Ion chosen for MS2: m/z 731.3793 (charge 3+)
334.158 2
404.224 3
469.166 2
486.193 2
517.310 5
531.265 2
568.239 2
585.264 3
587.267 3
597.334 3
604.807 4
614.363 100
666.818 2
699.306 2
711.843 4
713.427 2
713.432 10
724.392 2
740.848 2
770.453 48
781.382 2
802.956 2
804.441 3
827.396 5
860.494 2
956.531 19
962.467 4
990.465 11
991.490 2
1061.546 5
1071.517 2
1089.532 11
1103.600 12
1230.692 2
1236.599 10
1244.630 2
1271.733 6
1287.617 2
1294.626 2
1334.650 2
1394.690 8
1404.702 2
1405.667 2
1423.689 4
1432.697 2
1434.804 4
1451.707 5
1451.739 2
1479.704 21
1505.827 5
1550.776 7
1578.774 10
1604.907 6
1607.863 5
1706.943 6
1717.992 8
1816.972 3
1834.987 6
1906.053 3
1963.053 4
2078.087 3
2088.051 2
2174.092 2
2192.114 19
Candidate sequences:
  NN[Deamidated]GAQVNKYVFWGVPITQR (probable)
  N[Deamidated]NGAQVNKYVFWGVPITQR (unlikely)
Calculated mass: 2191.1174 Da
Matched intensity: 80%
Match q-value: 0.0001
Measured neutral mass: 2191.116 Da
Order taken from the database: T17-R19
Assigned peaks, assuming the first:
y3: 404.22
y4: 517.31
y5: 614.36
y6: 713.43
y7: 770.45
y8: 956.53
y9: 1103.60
y13: 1607.86
y13²⁺: 804.44
y14: 1706.94
y15: 1834.99
y16: 1906.05
y17: 1963.05
y18: 2078.09
b5: 486.19
b6: 585.26
b7: 699.31
b8: 827.40
b9: 990.47
b10: 1089.53
b11: 1236.60
b12²⁺: 711.84
b13: 1479.70
b14: 1578.77
y5-NH3: 597.33
y15-H2O: 1816.97
b5-NH3: 469.17
b6-NH3: 568.24
b10-H2O: 1071.52
b12-NH3: 1405.67
b14-NH3²⁺: 781.38
a9: 962.47
a13: 1451.71
a14: 1550.78
precursor: 2192.11

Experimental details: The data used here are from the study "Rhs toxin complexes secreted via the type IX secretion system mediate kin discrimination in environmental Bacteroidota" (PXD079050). Source organism: Chryseobacterium nematophagum. The sample: material: culture supernatant (secreted proteins); genotype: wild type; time: overnight culture; extract: TCA precipitation. Peptides were generated by digestion with trypsin. Instrument = timsTOF HT.